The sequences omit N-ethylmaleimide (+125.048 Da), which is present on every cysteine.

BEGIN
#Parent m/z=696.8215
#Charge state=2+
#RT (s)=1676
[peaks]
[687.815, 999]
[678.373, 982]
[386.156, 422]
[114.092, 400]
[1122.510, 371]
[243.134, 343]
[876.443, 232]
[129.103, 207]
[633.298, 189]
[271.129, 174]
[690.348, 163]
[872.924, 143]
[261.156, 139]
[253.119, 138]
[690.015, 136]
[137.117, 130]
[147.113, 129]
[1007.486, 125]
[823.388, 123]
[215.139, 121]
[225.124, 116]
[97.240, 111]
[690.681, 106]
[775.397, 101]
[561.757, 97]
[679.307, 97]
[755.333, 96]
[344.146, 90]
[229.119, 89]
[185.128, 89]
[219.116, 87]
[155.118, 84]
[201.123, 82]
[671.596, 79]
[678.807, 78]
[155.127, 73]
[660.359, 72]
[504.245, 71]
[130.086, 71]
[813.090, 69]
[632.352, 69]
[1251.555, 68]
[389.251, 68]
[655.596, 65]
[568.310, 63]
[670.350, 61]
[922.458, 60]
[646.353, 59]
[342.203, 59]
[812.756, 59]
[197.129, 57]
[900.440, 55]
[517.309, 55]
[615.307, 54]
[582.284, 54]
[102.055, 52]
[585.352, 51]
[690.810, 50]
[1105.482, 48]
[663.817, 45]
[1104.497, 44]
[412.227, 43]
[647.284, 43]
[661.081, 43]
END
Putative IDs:
* [+42.0106]-VEDMTEEQKNK, 0.45
Precursor neutral mass: 1391.628 Da
Fragment ions:
- 147.113: y1
- 261.156: y2
- 389.251: y3
- 517.309: y4
- 646.353: y5
- 775.397: y6
- 876.443: y7
- 1007.486: y8
- 504.245: y8^2+
- 1122.510: y9
- 561.757: y9^2+
- 1251.555: y10
- 271.129: b2
- 386.156: b3
- 129.103: y1-H2O
- 130.086: y1-NH3
- 1104.497: y9-H2O
- 1105.482: y9-NH3
- 253.119: b2-H2O
- 114.092: a1
- 243.134: a2
- 687.815: precursor-H2O^2+
- 102.055: imm E

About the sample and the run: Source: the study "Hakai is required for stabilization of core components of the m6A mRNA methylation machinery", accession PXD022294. The specimen is from Drosophila melanogaster. Sample details: strain: S2R+; material: cells; silac mix: Hakai knockdown (heavy) vs lacZ control knockdown (light), forward. Enzymatic digestion was performed using trypsin. Mass spectrometer Q Exactive Plus, fragmentation HCD.